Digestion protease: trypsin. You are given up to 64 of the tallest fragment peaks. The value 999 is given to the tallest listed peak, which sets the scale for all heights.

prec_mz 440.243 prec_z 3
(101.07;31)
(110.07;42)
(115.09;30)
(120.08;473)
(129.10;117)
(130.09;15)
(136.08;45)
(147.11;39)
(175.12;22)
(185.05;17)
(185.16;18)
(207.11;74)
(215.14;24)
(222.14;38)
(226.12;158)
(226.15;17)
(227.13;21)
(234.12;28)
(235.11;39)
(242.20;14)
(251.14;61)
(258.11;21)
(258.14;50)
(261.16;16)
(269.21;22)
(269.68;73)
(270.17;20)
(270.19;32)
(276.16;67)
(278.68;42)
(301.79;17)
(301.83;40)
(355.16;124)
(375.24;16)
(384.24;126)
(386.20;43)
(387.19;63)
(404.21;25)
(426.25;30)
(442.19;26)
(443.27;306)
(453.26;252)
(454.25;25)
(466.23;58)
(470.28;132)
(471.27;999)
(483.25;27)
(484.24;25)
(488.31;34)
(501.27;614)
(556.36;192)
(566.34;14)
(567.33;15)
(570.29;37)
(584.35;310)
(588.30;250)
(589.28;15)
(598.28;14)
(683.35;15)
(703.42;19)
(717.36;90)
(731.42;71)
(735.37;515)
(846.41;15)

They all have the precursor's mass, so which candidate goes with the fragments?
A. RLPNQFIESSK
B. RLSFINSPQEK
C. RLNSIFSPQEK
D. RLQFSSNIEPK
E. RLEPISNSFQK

C, which is RLNSIFSPQEK.

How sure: 0.99
Explained peaks:
m/z 147.11: y1
m/z 276.16: y2
m/z 404.21: y3
m/z 501.27: y4
m/z 251.14: y4 2+
m/z 588.30: y5
m/z 735.37: y6
m/z 270.19: b2
m/z 384.24: b3
m/z 471.27: b4
m/z 584.35: b5
m/z 731.42: b6
m/z 129.10: y1-H2O
m/z 130.09: y1-NH3
m/z 258.14: y2-H2O
m/z 386.20: y3-H2O
m/z 387.19: y3-NH3
m/z 483.25: y4-H2O
m/z 484.24: y4-NH3
m/z 570.29: y5-H2O
m/z 717.36: y6-H2O
m/z 453.26: b4-H2O
m/z 227.13: b4-H2O 2+
m/z 566.34: b5-H2O
m/z 567.33: b5-NH3
m/z 242.20: a2
m/z 443.27: a4
m/z 556.36: a5
m/z 207.11: internal FS-CO
m/z 226.12: internal PQ
m/z 235.11: internal FS
m/z 258.11: internal QE
m/z 355.16: internal PQE
m/z 442.19: internal SPQE
m/z 101.07: immonium Q
m/z 120.08: immonium F